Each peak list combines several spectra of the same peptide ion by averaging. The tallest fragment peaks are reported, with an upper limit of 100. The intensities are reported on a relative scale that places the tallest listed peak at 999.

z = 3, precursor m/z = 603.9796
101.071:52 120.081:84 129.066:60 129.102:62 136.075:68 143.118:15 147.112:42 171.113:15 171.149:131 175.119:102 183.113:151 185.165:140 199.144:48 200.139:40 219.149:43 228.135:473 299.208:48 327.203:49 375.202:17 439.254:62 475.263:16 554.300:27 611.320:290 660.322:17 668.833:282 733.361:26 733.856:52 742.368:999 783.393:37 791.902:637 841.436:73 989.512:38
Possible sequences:
- GAVVFDNTEFRVVNSR (prob. 0.99)
Mods: none | Share of listed intensity explained: 88% | Backbone bonds with an ion: 9 of 15 | Order not shown by the fragments: G1-A2, T8-E9, F10-V12, V13-S15
Peaks accounted for:
101.07  a2
120.08  F immonium
129.07  b2
143.12  internal AV-CO
171.11  internal AV
171.15  internal VV-CO
175.12  y1
199.14  internal VV
200.14  a3
228.14  b3
299.21  a4
327.20  b4
439.25  y7^2
475.26  y4
554.30  y9^2
611.32  y10^2
660.32  y11-NH3^2
668.83  y11^2
733.36  y12-H2O^2
733.86  y12-NH3^2
742.37  y12^2
783.39  y13-NH3^2
791.90  y13^2
841.44  y14^2
989.51  y8-NH3

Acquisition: Source species: Escherichia coli. Frag. method: HCD.